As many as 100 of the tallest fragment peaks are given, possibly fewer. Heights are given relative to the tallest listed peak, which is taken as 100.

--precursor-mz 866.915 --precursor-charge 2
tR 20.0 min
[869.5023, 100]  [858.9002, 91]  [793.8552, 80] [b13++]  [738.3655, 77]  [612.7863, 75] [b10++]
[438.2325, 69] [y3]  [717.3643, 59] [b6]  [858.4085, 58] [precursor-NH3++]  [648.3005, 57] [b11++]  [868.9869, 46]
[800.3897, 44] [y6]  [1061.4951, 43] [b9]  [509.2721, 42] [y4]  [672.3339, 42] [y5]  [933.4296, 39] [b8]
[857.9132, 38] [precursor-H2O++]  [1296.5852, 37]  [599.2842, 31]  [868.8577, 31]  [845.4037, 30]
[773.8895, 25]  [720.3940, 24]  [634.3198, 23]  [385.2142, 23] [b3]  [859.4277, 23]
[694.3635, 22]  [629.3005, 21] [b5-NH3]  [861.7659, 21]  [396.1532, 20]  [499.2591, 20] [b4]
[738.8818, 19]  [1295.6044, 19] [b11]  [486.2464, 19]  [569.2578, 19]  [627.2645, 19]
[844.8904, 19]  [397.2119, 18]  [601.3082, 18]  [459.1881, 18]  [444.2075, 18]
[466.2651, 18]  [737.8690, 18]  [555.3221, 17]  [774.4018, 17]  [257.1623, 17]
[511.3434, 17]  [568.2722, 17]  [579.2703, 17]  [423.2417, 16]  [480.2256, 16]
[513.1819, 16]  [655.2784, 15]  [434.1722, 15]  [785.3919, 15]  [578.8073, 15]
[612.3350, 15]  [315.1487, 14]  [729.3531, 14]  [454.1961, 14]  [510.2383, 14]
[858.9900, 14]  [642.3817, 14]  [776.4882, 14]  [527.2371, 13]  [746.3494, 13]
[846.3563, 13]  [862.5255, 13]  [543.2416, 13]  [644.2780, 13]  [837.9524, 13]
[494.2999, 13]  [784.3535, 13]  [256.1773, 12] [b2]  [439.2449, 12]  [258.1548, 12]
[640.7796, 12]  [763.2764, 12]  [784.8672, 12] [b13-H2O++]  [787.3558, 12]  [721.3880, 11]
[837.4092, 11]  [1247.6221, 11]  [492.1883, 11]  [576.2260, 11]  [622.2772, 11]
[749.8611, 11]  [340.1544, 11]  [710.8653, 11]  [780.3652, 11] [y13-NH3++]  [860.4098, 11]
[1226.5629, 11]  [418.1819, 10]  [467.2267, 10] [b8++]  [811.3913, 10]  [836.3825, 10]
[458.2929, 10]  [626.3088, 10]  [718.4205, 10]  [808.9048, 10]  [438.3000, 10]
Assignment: RVENFATDQYAYQK (99%)
Modifications: none | Formula: C77H113N21O25 | Share of listed intensity explained: 34% | Backbone bonds with an ion: 9 of 13 | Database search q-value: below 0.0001 | Neutral mass: 1731.815 Da | Residues the ladder does not order: R1-V2, F5-A6, T7-D8, Y12-Q13

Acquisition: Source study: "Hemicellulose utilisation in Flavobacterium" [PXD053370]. The material is from Flavobacterium sp. F52. Sample conditions: strain: DSM2064 (UW101); material: whole cells; medium: minimal A medium with xyloglucan. Digestion enzyme: trypsin. Which instrument? Orbitrap Fusion.